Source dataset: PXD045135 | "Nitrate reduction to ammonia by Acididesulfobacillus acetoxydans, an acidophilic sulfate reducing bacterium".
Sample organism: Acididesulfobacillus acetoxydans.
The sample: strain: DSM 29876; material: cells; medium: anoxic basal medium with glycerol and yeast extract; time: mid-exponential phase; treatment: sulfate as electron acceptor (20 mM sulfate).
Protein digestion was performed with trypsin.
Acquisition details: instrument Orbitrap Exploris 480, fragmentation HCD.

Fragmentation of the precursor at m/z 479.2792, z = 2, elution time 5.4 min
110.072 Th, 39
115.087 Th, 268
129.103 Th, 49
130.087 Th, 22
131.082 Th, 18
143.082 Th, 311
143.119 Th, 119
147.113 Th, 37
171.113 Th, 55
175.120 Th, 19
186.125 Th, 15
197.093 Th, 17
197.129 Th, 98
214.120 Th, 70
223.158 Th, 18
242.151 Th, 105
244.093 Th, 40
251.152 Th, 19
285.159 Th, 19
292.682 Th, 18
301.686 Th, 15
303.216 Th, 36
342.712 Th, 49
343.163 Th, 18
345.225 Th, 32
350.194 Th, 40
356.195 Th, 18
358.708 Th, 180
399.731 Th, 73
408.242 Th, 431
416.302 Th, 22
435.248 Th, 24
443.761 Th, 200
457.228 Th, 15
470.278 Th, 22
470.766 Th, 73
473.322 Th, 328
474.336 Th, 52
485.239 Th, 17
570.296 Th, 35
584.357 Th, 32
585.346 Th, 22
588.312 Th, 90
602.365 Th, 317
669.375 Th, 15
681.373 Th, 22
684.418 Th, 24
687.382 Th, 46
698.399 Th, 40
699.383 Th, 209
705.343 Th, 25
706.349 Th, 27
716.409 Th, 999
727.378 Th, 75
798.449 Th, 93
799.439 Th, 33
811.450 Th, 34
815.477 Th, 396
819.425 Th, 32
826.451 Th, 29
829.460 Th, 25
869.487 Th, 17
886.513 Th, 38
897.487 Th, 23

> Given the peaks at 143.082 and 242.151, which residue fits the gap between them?
The interval measures 99.069 and matches valine (V), residue mass 99.068.

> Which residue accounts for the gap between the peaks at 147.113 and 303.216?
Delta = 156.103; match: arginine (R) (residue mass 156.101).

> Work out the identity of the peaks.
115.087 a2+, 129.103 y1-H2O+, 130.087 y1-NH3+, 143.082 b2+, 143.119 int AV-CO, 147.113 y1+, 171.113 int AV, 186.125 int VN-CO, 214.120 int VN, 242.151 b3+, 244.093 int NE, 285.159 int AVN, 292.682 y5-H2O++, 301.686 y5++, 303.216 y2+, 343.163 int VNE, 350.194 y6-NH3++, 356.195 b4+, 358.708 y6++, 399.731 y7-NH3++, 408.242 y7++, 416.302 y3+, 435.248 y8-NH3++, 443.761 y8++, 470.278 precursor-H2O++, 470.766 precursor-NH3++, 473.322 y4+, 485.239 b5+, 584.357 y5-H2O+, 602.365 y5+, 698.399 y6-H2O+, 699.383 y6-NH3+, 716.409 y6+, 798.449 y7-NH3+, 811.450 b8+, 815.477 y7+, 869.487 y8-NH3+, 886.513 y8+

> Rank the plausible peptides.
AAVNEGLRK
Certainty: 99%

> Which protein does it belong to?
Nucleoid-associated protein DEACI_0491 (DEACI_0491, A0A8S0XUY3), residues 82 to 90.

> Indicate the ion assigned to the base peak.
m/z 716.409 represents y6+, namely the last 6 residues (NEGLRK), charge 1+.

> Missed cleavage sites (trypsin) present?
Total missed: 1 (after R8).

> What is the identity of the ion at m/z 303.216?
The ion y2+ accounts for m/z 303.216: the last 2 residues (RK), charge 1+.